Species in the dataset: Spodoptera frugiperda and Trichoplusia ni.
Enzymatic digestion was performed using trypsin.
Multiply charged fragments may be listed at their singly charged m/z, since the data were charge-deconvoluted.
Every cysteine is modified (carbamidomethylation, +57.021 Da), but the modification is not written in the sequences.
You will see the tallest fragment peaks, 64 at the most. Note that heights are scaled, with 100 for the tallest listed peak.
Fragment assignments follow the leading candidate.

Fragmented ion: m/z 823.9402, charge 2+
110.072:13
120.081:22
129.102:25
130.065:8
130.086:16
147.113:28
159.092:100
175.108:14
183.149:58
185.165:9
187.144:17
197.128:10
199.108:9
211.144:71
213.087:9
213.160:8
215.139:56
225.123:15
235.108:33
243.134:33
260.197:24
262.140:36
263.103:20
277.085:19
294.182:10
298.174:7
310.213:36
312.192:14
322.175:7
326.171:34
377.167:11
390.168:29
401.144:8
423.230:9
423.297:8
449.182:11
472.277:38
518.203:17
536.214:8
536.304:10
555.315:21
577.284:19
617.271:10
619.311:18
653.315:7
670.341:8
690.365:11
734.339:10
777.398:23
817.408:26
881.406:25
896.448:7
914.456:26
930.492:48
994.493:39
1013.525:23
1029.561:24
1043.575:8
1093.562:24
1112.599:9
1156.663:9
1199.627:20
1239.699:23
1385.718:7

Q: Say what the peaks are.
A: y1 = 147.113 | y2 = 260.197 | y4 = 472.277 | y5 = 619.311 | y6 = 734.339 | y7 = 881.406 | y8 = 994.493 | y9 = 1093.562 | b2 = 243.134 | y1-H2O = 129.102 | y1-NH3 = 130.086 | y5-CH4SO = 555.315 | y6-CH4SO = 670.341 | y7-CH4SO = 817.408 | y8-CH4SO = 930.492 | y9-CH4SO = 1029.561 | y11-CH4SO = 1239.699 | b2-H2O = 225.123 | b3-H2O = 326.171 | b5-H2O = 536.304 | a2 = 215.139 | int. LTP-H2O = 294.182 | int. PLV = 310.213 | int. LTP = 312.192 | int. PLVL = 423.297 | Imm-F = 120.081

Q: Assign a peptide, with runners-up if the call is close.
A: {"ELTPLVLFDM[+15.9949]PDLK": "confident, 99%"}

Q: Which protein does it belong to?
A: Uncharacterized protein LOC118280206 (LOC118280206, A0A9R0E4D1, Spodoptera frugiperda), residues 1378 to 1391 (shared; other genes: 1).